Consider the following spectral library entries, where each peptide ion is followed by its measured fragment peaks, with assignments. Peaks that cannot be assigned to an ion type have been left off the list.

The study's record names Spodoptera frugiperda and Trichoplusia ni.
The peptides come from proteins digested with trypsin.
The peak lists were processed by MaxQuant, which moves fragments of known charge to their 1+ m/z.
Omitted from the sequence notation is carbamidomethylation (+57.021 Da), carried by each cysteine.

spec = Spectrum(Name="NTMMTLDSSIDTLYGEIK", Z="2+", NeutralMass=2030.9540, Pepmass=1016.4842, msms=[(147.113, 7, "y1"), (188.104, 9, "a2"), (198.087, 22, "b2-H2O"), (216.098, 63, "b2"), (233.096, 11, "int. TM"), (260.198, 10, "y2"), (319.144, 8, "a3"), (329.129, 26, "b3-H2O"), (346.126, 9, "int. TMM-H2O"), (347.139, 30, "b3"), (350.135, 7, "int. YGE"), (364.135, 9, "int. TMM"), (389.240, 5, "y3"), (446.263, 34, "y4"), (461.210, 5, "int. MTLD"), (561.218, 9, "b5-H2O"), (609.323, 55, "y5"), (722.412, 11, "y6"), (823.459, 26, "y7"), (938.483, 31, "y8"), (1051.571, 18, "y9"), (1138.591, 10, "y10"), (1207.600, 7, "y11-H2O"), (1225.627, 57, "y11"), (1340.655, 100, "y12"), (1453.734, 46, "y13"), (1554.807, 46, "y14"), (1685.827, 46, "y15")])
P(correct): 99%

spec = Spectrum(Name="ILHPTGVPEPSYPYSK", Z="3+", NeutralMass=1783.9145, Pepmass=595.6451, msms=[(129.102, 2, "y1-H2O"), (136.076, 26, "immonium Y"), (147.113, 7, "y1"), (199.108, 15, "y3++"), (227.102, 18, "int. PE"), (233.128, 2, "int. YP-CO"), (234.145, 4, "y2"), (261.124, 2, "int. YP"), (330.145, 2, "int. PSY-H2O"), (348.156, 5, "int. PSY"), (355.198, 4, "int. PTGV"), (364.234, 26, "b3"), (494.262, 32, "y4"), (534.257, 4, "y9++"), (619.353, 8, "b6"), (657.332, 7, "y5"), (690.435, 18, "a7"), (700.416, 4, "b7-H2O"), (718.426, 68, "b7"), (744.360, 13, "y6"), (823.398, 2, "y7-H2O"), (841.410, 100, "y7"), (944.529, 9, "b9"), (952.428, 2, "y8-H2O"), (970.459, 2, "y8"), (1049.492, 4, "y9-H2O"), (1067.517, 4, "y9")])
P(correct): 99%